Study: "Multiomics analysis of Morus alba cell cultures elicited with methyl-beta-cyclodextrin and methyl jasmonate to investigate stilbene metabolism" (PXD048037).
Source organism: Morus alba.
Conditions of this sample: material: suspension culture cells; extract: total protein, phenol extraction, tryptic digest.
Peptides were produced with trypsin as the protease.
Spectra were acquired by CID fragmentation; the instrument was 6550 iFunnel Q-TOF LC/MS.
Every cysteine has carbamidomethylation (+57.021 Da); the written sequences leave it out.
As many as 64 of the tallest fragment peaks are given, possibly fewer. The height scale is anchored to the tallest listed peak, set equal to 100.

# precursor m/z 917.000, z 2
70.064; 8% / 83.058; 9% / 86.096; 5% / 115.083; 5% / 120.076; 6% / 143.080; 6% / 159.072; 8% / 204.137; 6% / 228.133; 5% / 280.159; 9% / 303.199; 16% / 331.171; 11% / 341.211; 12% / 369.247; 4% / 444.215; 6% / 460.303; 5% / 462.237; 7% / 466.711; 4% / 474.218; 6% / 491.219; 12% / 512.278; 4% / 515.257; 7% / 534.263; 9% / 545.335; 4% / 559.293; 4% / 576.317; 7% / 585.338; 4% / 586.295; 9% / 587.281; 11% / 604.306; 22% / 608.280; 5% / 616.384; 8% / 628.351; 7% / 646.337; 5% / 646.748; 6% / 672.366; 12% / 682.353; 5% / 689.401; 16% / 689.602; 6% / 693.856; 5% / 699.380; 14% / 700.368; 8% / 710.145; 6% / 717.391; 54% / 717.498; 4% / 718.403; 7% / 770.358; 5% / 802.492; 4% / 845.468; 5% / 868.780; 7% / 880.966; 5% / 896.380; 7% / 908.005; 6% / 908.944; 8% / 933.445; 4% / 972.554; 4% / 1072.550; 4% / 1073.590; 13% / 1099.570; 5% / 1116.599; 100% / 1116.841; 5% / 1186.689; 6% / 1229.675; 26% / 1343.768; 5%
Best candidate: AASFNIIPSSTGAAK(carb)AVGK
Match confidence: 90%
Molecular formula: C80H133N23O26 | Theoretical neutral mass: 1831.9792 Da | Matched intensity: 54% | Measured neutral mass: 1831.985 Da | Stretches of unproven order: S3-N5, P8-S10, T11-A13, K15-A16, G18-K19
What each peak is: imm P = 70.06, imm L/I = 86.10, b2 = 143.08, y2 = 204.14, int. NI = 228.13, y3 = 303.20, b5 = 491.22, y5 = 545.34, b6-H2O = 586.30, b6-NH3 = 587.28, b6 = 604.31, y6 = 616.38, b7-H2O = 699.38, b7-NH3 = 700.37, b7 = 717.39, y9 = 845.47, prec-H2O++ = 908.01, b11-NH3 = 1072.55, y12-NH3 = 1099.57, y12 = 1116.60, y13 = 1229.68